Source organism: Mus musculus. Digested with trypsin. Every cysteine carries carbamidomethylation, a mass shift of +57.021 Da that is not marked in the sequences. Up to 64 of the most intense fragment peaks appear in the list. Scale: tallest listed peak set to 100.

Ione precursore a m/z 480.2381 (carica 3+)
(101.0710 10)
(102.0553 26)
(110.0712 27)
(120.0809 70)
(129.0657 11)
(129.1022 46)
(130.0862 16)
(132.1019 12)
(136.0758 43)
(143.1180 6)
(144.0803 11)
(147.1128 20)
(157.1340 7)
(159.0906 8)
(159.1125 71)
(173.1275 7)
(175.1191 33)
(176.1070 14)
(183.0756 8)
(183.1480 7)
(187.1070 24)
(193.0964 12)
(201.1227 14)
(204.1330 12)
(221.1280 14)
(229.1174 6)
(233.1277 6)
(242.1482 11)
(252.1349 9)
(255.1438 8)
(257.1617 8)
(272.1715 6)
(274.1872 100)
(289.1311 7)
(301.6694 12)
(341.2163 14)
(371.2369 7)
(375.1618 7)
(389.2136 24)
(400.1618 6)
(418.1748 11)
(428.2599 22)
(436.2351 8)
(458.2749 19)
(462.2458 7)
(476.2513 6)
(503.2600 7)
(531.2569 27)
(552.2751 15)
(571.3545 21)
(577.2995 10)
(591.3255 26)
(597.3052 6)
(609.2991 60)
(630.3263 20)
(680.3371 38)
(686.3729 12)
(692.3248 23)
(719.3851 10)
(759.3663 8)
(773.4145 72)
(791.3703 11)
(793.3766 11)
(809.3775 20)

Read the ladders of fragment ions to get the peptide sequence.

The precursor ion at m/z 480.2381 carries charge 3+, so its neutral mass is 1437.692 Da.

y ladder from the C-terminus, baseline water + proton = 19.018:
y1 175.1191: +156.1013 = R
y2 274.1872: +99.0681 = V
y3 389.2136: +115.0264 = D
y4 552.2751: +163.0615 = Y
y5 609.2991: +57.0240 = G
y6 680.3371: +71.0380 = A
y7 809.3775: +129.0404 = E
The last y ion falls 629.32 short of MH+, which corresponds to a gap that this step does not resolve

Start at 1.007 (a proton) and follow the b series from the N-terminus:
b2 289.1311: +288.1238 = a gap that could be C(+57.02) + K
b3 418.1748: +129.0437 = E
b4 531.2569: +113.0821 = L/I
b5 630.3263: +99.0694 = V
b6 759.3663: +129.0400 = E

From these steps alone: <288.1238>ELVEAGYDVR. Each L may be isoleucine.

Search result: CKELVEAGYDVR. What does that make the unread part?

The gap of 288.1238 is C(+57.02)K, calculated 288.126.
Whole peptide: calculated 1437.692 Da, measured 1437.692.

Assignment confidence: confident
Annotation:
| m/z | ion |
|---|---|
| 102.0553 | immonium E |
| 136.0758 | immonium Y |
| 175.1191 | y1 |
| 257.1617 | y2-NH3 |
| 274.1872 | y2 |
| 289.1311 | b2 |
| 389.2136 | y3 |
| 400.1618 | b3-H2O |
| 418.1748 | b3 |
| 503.2600 | a4 |
| 531.2569 | b4 |
| 552.2751 | y4 |
| 609.2991 | y5 |
| 630.3263 | b5 |
| 680.3371 | y6 |
| 759.3663 | b6 |
| 791.3703 | y7-H2O |
| 809.3775 | y7 |